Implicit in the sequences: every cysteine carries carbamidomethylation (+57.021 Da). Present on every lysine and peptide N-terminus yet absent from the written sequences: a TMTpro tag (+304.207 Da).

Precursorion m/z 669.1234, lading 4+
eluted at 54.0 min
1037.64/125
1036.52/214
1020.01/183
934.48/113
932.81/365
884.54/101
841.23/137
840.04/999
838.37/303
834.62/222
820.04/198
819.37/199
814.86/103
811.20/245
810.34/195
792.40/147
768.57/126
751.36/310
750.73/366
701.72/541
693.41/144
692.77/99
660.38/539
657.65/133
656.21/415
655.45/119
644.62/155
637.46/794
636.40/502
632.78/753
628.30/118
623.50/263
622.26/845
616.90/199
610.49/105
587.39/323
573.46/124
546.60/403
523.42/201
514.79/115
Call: AFLSSPEHVNRPINGNGKQ
Posterior probability: 0.99
Alternative assignments: n/a
Modified residues: only the fixed ones; Theoretical neutral mass: 2672.4644 Da; Precursor error: +0.0 ppm; Matched intensity: 38%; Cleavages seen: 7 of 18; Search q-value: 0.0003
Explained peaks: 523.42 (b2+); 587.39 (b8++); 622.26 (y14+++); 636.40 (y3+ or b3+); 644.62 (y9++); 701.72 (y10++); 751.36 (y11++); 792.40 (b5-H2O+); 810.34 (b5+); 819.37 (y12++); 932.81 (y14++); 934.48 (b14++); 1020.01 (y16++ or b16++); 1036.52 (b7+); 1037.64 (b7+ M+1)

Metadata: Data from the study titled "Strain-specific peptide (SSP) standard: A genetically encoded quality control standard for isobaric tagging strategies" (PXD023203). Source organism: Mus musculus. Experimental condition: material: liver; mixed channels: liver from 8 mouse strains (129S1/SvImJ, A/J, C57BL/6J, CAST/EiJ, NOD/ShiLtJ, NZO/HlLtJ, PWK/PhJ, WSB/EiJ). Proteolytic enzyme: trypsin. The mass spectrometer used was Orbitrap Eclipse, with CID as the fragmentation method. Fragment masses are of low resolution, good to about 0.5 m/z.